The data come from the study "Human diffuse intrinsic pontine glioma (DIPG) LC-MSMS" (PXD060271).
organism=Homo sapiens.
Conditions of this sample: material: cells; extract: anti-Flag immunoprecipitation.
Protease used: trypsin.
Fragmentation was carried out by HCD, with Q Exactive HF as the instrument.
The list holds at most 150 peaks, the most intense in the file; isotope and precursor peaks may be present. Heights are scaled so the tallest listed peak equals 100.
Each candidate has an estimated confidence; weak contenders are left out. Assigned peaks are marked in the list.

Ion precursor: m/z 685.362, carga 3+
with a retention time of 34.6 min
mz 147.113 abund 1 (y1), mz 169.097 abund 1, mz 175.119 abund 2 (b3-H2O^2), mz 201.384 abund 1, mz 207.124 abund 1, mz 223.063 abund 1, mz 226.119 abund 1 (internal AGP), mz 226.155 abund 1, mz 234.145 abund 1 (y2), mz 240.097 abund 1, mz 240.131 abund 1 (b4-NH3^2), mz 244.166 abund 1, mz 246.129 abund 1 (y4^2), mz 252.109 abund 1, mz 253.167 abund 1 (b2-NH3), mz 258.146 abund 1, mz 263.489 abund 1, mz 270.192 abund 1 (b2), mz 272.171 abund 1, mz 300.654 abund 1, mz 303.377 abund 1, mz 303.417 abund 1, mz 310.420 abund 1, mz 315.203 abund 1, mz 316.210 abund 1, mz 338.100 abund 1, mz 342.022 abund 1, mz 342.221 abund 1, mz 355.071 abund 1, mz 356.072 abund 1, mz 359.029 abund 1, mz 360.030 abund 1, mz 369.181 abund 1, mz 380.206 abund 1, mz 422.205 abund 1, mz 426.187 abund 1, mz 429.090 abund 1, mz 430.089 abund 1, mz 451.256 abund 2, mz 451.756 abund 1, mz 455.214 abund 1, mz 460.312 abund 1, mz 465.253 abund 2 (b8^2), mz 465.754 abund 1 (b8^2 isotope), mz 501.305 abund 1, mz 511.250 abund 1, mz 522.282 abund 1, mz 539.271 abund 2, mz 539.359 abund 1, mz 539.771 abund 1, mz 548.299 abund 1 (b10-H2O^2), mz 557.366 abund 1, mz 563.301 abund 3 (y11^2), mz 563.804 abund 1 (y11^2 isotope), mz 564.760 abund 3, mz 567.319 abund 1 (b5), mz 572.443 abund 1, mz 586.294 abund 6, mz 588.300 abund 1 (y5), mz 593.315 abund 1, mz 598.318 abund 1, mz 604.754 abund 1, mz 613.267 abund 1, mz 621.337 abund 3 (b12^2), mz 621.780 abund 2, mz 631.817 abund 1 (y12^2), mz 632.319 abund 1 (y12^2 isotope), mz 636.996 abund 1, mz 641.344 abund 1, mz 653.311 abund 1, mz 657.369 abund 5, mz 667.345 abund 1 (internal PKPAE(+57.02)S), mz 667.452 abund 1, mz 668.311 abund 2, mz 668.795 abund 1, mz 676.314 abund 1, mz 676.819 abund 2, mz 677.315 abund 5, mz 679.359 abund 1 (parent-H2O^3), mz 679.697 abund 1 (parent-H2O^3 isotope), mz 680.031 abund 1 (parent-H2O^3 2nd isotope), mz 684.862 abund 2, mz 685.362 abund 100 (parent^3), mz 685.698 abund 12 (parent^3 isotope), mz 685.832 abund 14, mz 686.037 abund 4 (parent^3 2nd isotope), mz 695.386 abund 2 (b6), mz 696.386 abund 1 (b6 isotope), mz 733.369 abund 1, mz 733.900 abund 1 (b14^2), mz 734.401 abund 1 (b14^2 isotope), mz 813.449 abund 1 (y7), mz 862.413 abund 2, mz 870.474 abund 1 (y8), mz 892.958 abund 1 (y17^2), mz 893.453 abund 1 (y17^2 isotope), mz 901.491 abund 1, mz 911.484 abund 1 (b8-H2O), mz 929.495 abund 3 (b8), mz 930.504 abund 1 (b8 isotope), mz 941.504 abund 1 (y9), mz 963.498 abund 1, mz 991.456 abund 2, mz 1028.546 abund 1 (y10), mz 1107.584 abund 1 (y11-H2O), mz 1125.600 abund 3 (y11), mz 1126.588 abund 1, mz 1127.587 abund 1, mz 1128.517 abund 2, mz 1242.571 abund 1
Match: LRPEAQPHPSAGPKPAE(+57.02)SK
Conf.: moderate, 70%
Other possibilities: another sequence or form [very low, 30%]